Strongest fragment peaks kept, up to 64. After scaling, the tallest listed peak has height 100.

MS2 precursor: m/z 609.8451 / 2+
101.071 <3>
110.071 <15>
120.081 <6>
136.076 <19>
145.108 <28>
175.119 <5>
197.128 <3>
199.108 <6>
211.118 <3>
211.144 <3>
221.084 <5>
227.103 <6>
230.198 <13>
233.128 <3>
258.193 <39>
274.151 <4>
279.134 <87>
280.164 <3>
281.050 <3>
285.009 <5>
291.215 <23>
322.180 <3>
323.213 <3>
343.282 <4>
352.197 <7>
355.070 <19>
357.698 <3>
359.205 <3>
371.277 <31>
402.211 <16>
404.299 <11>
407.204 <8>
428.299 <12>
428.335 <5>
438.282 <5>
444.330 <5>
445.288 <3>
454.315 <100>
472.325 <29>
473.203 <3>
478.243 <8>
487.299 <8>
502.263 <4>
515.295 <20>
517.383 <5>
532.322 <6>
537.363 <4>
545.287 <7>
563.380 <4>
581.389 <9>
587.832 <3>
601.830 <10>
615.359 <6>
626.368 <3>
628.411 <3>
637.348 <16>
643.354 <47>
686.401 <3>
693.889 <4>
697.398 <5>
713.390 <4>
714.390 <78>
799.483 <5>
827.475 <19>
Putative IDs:
1. [iTRAQ4plex]-EQLQALIPY	0.99
Chemical formula: C54[13C]3H91N12[15N]O16
Theoretical neutral mass: 1217.6778 Da
Bond coverage: 7 of 8
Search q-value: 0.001
Organism: Mus musculus
Measured neutral mass: 1217.676 Da
Order taken from the database: P8-Y9
Fragment ions:
ion	m/z
y2	279.13
b5	714.39
b4	643.35
intact tag	145.11
b3	515.30
b6	827.48
imm(Y)	136.08
b2	402.21
a3	487.30
a4	615.36
a6	799.48
b1	274.15
a5	686.40
imm(Q)	101.07

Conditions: The sample was taken from Mus musculus. The sample: material: sperm; itraq mix: Cmtm4 knockout and wild type. Proteins were subjected to digestion with trypsin. MS/MS acquired on Q Exactive.